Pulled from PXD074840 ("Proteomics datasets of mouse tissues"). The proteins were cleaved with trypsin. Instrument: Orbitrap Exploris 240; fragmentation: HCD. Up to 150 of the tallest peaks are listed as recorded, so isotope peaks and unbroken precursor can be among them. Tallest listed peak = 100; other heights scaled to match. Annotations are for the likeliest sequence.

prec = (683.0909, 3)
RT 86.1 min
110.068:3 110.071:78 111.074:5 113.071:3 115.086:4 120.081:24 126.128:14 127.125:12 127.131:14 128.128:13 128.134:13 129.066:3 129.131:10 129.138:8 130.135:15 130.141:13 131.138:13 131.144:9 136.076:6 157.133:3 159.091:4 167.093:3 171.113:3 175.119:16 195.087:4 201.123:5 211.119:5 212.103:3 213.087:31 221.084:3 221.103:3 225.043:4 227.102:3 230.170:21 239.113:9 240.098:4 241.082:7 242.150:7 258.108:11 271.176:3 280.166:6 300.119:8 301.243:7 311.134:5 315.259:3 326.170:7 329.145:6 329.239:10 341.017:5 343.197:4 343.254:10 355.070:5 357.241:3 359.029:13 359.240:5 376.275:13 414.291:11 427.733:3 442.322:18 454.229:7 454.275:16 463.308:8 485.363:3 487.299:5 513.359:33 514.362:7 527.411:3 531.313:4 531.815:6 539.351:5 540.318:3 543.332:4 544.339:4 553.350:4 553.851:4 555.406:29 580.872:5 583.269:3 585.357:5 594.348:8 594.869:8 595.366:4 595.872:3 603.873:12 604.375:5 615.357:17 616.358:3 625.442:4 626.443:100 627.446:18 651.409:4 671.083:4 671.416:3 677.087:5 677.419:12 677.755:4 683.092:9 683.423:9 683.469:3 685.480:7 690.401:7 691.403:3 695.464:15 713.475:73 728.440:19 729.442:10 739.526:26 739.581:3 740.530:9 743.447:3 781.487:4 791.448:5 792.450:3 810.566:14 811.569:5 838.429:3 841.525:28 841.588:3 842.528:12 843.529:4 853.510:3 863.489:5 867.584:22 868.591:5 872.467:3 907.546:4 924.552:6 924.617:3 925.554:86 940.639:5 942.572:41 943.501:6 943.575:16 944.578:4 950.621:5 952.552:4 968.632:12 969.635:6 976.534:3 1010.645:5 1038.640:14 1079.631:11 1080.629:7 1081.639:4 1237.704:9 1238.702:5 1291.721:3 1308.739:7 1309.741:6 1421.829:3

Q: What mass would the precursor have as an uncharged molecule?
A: 2046.251 Da, from (m/z − 1.00728) × 3.

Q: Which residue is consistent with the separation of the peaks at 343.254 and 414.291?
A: A residue mass of 71.037, that of alanine (A), matches the observed gap of 71.037.

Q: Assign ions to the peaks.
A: 175.12 (y1+ +R), 359.24 (y3+ +AL), 487.30 (y4+ +Q), 615.36 (y5+ +Q), 728.44 (y6+ +L), 841.53 (y7+ +L), 942.57 (y8+ +T), 1079.63 (y9+ +H), 540.32 (y9++), 1237.70 (y11+ +GT), 1308.74 (y12+ +A), 1421.83 (y13+ +L), 343.25 (b1+ +[+229.1629]-L), 414.29 (b2+ +A), 513.36 (b3+ +V), 626.44 (b4+ +L), 739.53 (b5+ +L), 810.57 (b6+ +A), 867.58 (b7+ +G), 968.63 (b8+ +T), 553.35 (b9++ +H), 603.87 (b10++ +T), 271.18 (y2-NH3+), 925.55 (y8-NH3+), 531.31 (y9-H2O++), 1291.72 (y12-NH3+), 950.62 (b8-H2O+), 594.87 (b10-H2O++), 651.41 (b11-H2O++), 315.26 (a1+), 485.36 (a3+), 940.64 (a8+), 677.09 (precursor-H2O+++), 677.42 (precursor-NH3+++), 683.09 (precursor+++), 129.07 (internal-AG), 171.11 (internal-AV), 211.12 (internal-TH-CO), 221.10 (internal-TH-H2O), 239.11 (internal-TH), 242.15 (internal-LQ), 343.20 (internal-LAGT), 110.07 (imm. H), 230.17 (tag ion), 126.13 (tag reporter), 127.13 (tag reporter), 127.13 (tag reporter), 128.13 (tag reporter), 128.13 (tag reporter), 129.13 (tag reporter), 129.14 (tag reporter), 130.14 (tag reporter), 130.14 (tag reporter), 131.14 (tag reporter), 131.14 (tag reporter), 111.07 (imm. H isotope), 514.36 (b3+ isotope), 553.85 (b9++ isotope), 595.37 (b10-H2O++ isotope), 595.87 (b10-H2O++ 2nd isotope), 604.38 (b10++ isotope), 616.36 (y5+ isotope), 627.45 (b4+ isotope), 677.76 (precursor-NH3+++ isotope), 683.42 (precursor+++ isotope), 729.44 (y6+ isotope), 740.53 (b5+ isotope), 811.57 (b6+ isotope), 842.53 (y7+ isotope), 843.53 (y7+ 2nd isotope), 868.59 (b7+ isotope), 943.58 (y8+ isotope), 944.58 (y8+ 2nd isotope), 969.64 (b8+ isotope), 1080.63 (y9+ isotope), 1081.64 (y9+ 2nd isotope), 1238.70 (y11+ isotope), 1309.74 (y12+ isotope)

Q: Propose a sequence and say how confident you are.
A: [+229.1629]-LAVLLAGTHTLLQQALR, probability 0.99

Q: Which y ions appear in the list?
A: y1, y3, y4, y5, y6, y7, y8, y9, y11, y12 and y13.